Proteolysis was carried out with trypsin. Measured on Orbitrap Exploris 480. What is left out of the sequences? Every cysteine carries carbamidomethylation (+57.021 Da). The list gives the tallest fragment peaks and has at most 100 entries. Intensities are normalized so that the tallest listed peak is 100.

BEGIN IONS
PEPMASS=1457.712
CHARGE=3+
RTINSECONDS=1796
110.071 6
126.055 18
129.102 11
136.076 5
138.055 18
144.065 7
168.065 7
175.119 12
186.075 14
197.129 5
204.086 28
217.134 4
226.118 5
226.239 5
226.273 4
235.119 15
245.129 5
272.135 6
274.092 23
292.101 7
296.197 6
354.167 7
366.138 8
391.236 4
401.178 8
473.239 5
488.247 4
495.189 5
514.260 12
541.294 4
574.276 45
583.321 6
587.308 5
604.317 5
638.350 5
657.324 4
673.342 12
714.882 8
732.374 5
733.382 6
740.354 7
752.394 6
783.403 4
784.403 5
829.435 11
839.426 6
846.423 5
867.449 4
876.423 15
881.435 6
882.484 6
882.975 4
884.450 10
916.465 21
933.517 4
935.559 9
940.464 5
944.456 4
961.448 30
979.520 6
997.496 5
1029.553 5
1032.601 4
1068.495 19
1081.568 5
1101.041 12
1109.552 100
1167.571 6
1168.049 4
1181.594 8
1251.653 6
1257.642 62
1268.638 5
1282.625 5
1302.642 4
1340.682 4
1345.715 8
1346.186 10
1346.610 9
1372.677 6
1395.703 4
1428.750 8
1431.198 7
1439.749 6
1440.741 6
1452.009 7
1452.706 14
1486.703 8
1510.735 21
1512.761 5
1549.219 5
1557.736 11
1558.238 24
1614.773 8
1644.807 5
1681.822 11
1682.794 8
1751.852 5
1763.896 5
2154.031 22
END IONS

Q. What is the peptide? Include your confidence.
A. {"RDELPEVNDLTLDGNPFLDPGALQHQNDPMISGVVPACAR": "99%"}

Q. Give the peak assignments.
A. 1109.552 (y21++) | 1257.642 (y12) | 574.276 (y5) | 1558.238 (b28++ 13C) | 2154.031 (b19) | 916.465 (y9) | 1510.735 (b13) | 1068.495 (b9) | 876.423 (y16++) | 175.119 (y1) | 1101.041 (y21-NH3++) | 514.260 (b4) | 673.342 (y6) | 1681.822 (b15) | 829.435 (y8) | 1557.736 (b28++) | 1486.703 (y14) | 1181.594 (b10) | 1614.773 (y15) | 401.178 (b3) | 1431.198 (y27++) | 740.354 (b6) | 296.197 (int. VVP) | 839.426 (b7) | 1372.677 (y13) | 272.135 (b2) | 110.071 (imm H) | 473.239 (int. PFLD) | 226.118 (int. PGA) | 197.129 (int. VP) | 1751.852 (y16) | 1549.219 (b28-NH3++) | 604.317 (int. PGALQH) | 1029.553 (y10) | 1282.625 (b11) | 245.129 (int. PF) | 1395.703 (b12) | 217.134 (int. PF-CO)